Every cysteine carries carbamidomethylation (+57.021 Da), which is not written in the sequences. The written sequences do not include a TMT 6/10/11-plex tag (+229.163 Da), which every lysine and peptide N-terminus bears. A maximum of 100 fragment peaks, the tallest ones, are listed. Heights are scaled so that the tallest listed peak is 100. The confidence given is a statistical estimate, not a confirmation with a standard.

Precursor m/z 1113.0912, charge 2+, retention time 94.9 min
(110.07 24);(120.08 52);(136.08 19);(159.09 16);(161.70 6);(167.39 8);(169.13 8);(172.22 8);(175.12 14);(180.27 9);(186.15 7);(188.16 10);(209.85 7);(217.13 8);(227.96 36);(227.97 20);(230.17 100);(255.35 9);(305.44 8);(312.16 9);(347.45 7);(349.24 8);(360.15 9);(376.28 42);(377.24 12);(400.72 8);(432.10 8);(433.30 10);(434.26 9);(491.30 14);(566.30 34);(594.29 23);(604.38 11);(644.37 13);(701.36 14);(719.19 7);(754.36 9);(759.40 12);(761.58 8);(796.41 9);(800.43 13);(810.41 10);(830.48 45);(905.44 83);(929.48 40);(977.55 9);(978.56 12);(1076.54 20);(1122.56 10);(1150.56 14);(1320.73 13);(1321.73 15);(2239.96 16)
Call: FGCPVDPFVFPELDK
Match probability: 99%
Modifications: only the fixed ones | Precursor mass error: +1.5 ppm | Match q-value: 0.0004 | From protein: No-mechanoreceptor potential A long isoform (nompA, Q9BMD5)
Peak labels:
120.08,immonium F
230.17,intact tag
312.16,int PVD
349.24,a1
360.15,int DPF
376.28,y1
377.24,b1
434.26,b2
491.30,y2
566.30,a3
594.29,b3
604.38,y3
759.40,y11-NH3 2+
830.48,y5
905.44,b6
977.55,y6
1320.73,y9
1321.73,y9 M+1

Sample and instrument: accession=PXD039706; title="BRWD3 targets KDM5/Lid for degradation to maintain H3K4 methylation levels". Derived from Drosophila melanogaster. The sample: material: embryos; time: 18-24 h after egg laying; extract: anti-HA immunoprecipitation; mixed conditions: BRWD3-HA IP and Oregon-R control IP, 3 replicates each. Proteolytic enzyme: trypsin. Tandem mass spectra were obtained on Orbitrap Fusion by means of HCD fragmentation.